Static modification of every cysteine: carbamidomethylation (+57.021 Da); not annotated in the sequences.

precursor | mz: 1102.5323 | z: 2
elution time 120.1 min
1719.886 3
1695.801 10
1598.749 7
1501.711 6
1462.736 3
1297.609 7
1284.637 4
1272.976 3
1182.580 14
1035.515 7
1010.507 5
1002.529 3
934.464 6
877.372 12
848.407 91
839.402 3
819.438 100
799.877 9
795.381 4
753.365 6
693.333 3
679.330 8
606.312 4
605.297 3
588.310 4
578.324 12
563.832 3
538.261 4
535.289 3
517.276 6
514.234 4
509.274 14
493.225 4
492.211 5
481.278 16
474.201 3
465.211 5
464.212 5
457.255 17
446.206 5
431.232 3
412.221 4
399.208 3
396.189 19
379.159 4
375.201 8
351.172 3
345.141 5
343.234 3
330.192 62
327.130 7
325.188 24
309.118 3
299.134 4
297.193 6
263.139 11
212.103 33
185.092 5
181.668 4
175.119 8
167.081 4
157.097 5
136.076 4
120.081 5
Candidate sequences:
#1 PSPNLPPGFDFTDPAIYAER - 99%
Modifications: none; Chemical formula: C102H146N24O31; Intensity explained: 65%; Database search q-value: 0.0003; Observed mass: 2203.050 Da
Fragment matches: immonium F (120.081) | immonium Y (136.076) | a2 (157.097) | b2-H2O (167.081) | y1 (175.119) | b2 (185.092) | PN internal (212.103) | SPN internal (299.134) | PNL internal (325.188) | y3 (375.201) | b4-NH3 (379.159) | b4 (396.189) | SPNL internal (412.221) | a5 (481.278) | b5 (509.274) | PPGFD internal (514.234) | y4 (538.261) | b6-H2O (588.310) | y14^2 (799.877) | y7 (819.438) | y15-H2O^2 (839.402) | y15^2 (848.407) | y8 (934.464) | y18^2 (1010.507) | y9 (1035.515) | y10 (1182.580) | y11 (1297.609) | y13 (1501.711) | y14 (1598.749) | y15 (1695.801)

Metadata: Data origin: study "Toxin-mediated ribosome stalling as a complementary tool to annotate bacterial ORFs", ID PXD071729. The analysed material came from Mycobacterium tuberculosis H37Rv. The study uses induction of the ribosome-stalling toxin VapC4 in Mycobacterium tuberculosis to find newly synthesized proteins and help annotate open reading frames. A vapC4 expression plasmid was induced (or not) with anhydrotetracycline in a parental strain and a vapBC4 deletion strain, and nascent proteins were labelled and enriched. The proteins had been digested by trypsin. What were the spectra measured on? Orbitrap Eclipse.